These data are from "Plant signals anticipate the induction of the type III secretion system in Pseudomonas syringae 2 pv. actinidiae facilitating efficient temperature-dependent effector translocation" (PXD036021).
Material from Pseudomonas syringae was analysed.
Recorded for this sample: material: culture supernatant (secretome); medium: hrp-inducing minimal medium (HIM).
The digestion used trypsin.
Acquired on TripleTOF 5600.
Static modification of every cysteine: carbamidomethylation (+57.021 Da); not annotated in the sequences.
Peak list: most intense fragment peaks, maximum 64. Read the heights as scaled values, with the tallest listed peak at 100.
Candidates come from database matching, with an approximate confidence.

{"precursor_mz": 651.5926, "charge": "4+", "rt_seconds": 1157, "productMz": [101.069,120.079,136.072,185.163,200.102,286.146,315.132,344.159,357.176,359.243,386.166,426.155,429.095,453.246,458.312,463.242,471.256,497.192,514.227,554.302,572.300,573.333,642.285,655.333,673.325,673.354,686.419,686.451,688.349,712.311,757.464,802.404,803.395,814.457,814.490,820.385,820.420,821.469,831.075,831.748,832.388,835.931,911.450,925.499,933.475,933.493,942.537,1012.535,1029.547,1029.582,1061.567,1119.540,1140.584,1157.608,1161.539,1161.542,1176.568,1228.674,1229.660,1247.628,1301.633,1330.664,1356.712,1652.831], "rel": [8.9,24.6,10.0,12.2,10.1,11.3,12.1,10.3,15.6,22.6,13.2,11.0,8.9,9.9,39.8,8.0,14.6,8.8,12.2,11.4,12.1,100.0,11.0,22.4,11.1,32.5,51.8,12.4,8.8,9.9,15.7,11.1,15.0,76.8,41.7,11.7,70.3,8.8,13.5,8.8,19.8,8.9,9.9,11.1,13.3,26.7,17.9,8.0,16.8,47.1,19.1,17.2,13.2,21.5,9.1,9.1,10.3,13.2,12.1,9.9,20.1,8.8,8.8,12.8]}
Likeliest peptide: KNEVTTFLQDAQAQSQGALDVALR
Conf.: near certain
Modifications: none
Molecular formula: C111H183N33O39
Bonds covered: 18 of 23
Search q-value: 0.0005
Protein: Sugar ABC transporter substrate-binding protein (BW686_04110, A0A244EVK6)
Residues: 259-282
Taxon: Pseudomonas syringae
Precursor neutral mass: 2602.341 Da
Residues the ladder does not order: K1-V4, A22-R24
What each peak is: 120.079 -> imm. F | 200.102 -> int AQ | 315.132 -> int QDA | 344.159 -> int QSQ | 357.176 -> int LQD | 359.243 -> y(3) | 386.166 -> int DAQA | 453.246 -> b(4)-18 | 458.312 -> y(4) | 471.256 -> b(4) | 554.302 -> b(5)-18 | 572.300 -> b(5) | 573.333 -> y(5) | 655.333 -> b(6)-18 | 673.354 -> b(6) | 686.419 -> y(6) | 688.349 -> b(12)(2+) | 757.464 -> y(7) | 802.404 -> b(7)-18 | 803.395 -> b(7)-17 | 814.490 -> y(8) | 820.420 -> b(7) | 835.931 -> y(16)(2+) | 925.499 -> y(9)-17 | 933.493 -> b(8) | 942.537 -> y(9) | 1012.535 -> y(10)-17 | 1029.582 -> y(10) | 1061.567 -> b(9) | 1140.584 -> y(11)-17 | 1157.608 -> y(11) | 1176.568 -> b(10) | 1228.674 -> y(12) | 1247.628 -> b(11) | 1356.712 -> y(13) | 1652.831 -> y(16)-18